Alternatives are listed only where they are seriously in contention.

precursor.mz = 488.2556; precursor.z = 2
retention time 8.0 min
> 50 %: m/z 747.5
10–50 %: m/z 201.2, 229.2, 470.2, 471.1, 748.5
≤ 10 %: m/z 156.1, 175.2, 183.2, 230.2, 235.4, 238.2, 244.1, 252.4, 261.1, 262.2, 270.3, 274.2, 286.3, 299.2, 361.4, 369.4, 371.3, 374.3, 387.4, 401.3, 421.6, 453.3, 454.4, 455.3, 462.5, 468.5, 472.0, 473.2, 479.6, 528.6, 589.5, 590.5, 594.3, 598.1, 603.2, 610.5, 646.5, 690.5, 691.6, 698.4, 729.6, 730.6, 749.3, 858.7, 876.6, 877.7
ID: VEGTVEVDK
Est. probability: 99%
Alternative assignments: n/a
Mods: none | Chemical formula: C41H70N10O17 | Monoisotopic mass: 974.4920 Da | Error: +4.7 ppm | Share of listed intensity explained: 76% | Backbone bonds with an ion: 6 of 8 | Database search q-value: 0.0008 | Precursor neutral mass: 974.497 Da | Order taken from the database: V5-E6, D8-K9
Labelled peaks:
747.5: y7
229.2: b2
748.5: y7 isotope
201.2: a2
876.6: y8
589.5: y5
369.4: b4-H2O
729.6: y7-H2O
877.7: y8 isotope
361.4: y3
387.4: b4
286.3: b3
374.3: y7++
479.6: parent-H2O++
468.5: b5-H2O
262.2: y2
690.5: y6
590.5: y5 isotope
691.6: y6 isotope

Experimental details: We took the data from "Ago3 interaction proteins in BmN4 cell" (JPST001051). Organism: Bombyx mori. Recorded for this sample: strain: BmN4; material: cell lysate; extract: anti-Ago3 immunoprecipitate. Enzyme used for proteolysis: trypsin. Fragmentation was carried out by CID, with LTQ Orbitrap Velos as the instrument. Low-resolution MS/MS; allow 0.5 m/z on fragment masses.